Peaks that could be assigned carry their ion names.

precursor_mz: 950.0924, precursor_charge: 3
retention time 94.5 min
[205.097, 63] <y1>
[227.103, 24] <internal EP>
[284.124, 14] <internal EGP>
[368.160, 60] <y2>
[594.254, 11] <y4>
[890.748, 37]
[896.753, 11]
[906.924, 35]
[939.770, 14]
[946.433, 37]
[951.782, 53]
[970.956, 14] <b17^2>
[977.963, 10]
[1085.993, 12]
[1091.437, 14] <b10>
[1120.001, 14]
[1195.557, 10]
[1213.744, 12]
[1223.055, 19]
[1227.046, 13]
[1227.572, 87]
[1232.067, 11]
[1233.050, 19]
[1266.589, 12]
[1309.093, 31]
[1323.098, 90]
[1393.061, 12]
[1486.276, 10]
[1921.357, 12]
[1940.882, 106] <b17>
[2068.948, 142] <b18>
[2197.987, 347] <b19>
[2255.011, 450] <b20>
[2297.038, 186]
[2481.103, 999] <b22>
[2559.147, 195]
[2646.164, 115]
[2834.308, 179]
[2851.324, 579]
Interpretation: DSDAASQRMEPRAPWIEQEGPEYW, probability 0.90
Modified residues: none; Elemental formula: C124H178N34O42S; Matched intensity: 55%; Bonds covered: 7 of 23; Source protein: HLA class I histocompatibility antigen, A alpha chain (HLA-A, P04439); Protein positions: 61-84; Measured neutral mass: 2847.255 Da; Order taken from the database: D1-E10, P11-E17, P21-E22

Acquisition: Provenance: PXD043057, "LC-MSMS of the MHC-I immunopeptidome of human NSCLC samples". Origin (species): Homo sapiens. Conditions of this sample: material: lung tumor tissue; clinical group: non-small cell lung carcinoma; extract: MHC class I immunoprecipitation (W6/32), eluted peptides. Which protease was used? None; the peptides were measured undigested. Data acquired on orbitrap.